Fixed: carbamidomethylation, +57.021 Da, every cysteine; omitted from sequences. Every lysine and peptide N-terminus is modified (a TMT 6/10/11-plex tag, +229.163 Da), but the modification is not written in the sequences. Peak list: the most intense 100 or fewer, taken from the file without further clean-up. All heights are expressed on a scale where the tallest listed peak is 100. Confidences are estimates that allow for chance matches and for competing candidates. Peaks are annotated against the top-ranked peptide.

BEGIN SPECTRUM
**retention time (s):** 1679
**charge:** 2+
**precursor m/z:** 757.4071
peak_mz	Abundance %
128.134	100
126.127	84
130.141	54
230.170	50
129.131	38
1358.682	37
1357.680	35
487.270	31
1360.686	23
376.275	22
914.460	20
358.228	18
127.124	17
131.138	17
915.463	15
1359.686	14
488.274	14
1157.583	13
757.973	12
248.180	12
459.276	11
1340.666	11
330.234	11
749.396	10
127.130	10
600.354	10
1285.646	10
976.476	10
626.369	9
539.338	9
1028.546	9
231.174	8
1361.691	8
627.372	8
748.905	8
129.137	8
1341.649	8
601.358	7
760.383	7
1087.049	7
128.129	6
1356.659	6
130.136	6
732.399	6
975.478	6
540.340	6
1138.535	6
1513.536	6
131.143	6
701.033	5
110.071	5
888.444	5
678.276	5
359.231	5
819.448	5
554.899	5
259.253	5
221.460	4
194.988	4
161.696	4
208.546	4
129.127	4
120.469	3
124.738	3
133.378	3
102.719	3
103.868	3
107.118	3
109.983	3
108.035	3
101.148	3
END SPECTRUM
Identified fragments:
* 376.275 = y1
* 539.338 = y2
* 626.369 = y3
* 914.460 = y5
* 358.228 = b1
* 487.270 = b2
* 600.354 = b3
* 760.383 = b4
* 888.444 = b5
* 975.478 = b6
* 1138.535 = b7
* 330.234 = a1
* 459.276 = a2
* 230.170 = tag ion
* 126.127 = tag reporter
* 127.124 = tag reporter
* 127.130 = tag reporter
* 128.129 = tag reporter
* 128.134 = tag reporter
* 129.127 = tag reporter
* 129.131 = tag reporter
* 129.137 = tag reporter
* 130.136 = tag reporter
* 130.141 = tag reporter
* 131.138 = tag reporter
* 131.143 = tag reporter
* 231.174 = tag ion 13C
* 359.231 = b1 13C
* 488.274 = b2 13C
* 540.340 = y2 13C
* 601.358 = b3 13C
* 627.372 = y3 13C
* 915.463 = y5 13C
Plausible peptides:
  QEICQSYK: 0.99
PTMs: only the fixed ones
Elemental formula: C60[13C]8H110N14[15N]2O20S
Calculated mass: 1512.8012 Da
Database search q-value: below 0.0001
Protein match: Annexin (ANXA6, A0ABI7Y8N5)
Location: 123-130
Species: Felis catus
Stretches of unproven order: none

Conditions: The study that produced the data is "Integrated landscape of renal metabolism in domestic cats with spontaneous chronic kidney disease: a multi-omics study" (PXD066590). Organism of origin: Felis catus. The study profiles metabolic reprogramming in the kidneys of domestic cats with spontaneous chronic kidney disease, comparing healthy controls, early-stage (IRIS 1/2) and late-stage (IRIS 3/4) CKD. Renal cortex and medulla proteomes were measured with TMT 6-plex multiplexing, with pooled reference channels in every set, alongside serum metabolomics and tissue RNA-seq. The digest was prepared with trypsin. Instrument of acquisition: Orbitrap Fusion Lumos.